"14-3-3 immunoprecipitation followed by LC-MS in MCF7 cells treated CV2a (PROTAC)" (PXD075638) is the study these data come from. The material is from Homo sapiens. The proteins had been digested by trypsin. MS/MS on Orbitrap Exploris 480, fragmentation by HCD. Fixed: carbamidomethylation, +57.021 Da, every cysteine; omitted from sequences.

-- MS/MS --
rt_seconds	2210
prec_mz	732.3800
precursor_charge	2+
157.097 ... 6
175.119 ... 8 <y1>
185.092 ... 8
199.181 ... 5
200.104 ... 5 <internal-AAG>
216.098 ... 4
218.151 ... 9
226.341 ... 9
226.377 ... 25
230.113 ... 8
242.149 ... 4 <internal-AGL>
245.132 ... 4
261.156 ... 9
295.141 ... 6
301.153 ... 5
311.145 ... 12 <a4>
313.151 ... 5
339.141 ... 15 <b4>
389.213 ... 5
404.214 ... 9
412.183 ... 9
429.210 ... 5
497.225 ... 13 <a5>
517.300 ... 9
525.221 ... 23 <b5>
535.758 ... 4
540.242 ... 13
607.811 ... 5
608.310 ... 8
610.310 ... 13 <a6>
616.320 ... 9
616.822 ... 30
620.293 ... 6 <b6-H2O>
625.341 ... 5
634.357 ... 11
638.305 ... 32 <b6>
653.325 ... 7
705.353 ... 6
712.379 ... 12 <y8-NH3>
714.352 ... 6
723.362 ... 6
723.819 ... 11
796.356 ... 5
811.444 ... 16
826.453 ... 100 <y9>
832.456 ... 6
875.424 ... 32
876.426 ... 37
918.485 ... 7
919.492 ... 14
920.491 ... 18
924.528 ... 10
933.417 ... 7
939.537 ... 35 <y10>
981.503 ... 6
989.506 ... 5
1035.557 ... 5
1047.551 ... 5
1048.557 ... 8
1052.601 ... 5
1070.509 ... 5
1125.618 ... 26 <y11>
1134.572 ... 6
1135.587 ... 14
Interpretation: GSGHWLPAAGLAGNR, fairly confident, 90%
PTMs: none
Matched intensity: 39%
Cleavages seen: 4 of 14
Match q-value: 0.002
Protein match: Inactive tyrosine-protein kinase PRAG1 (PRAG1, Q86YV5)
Location: 888-902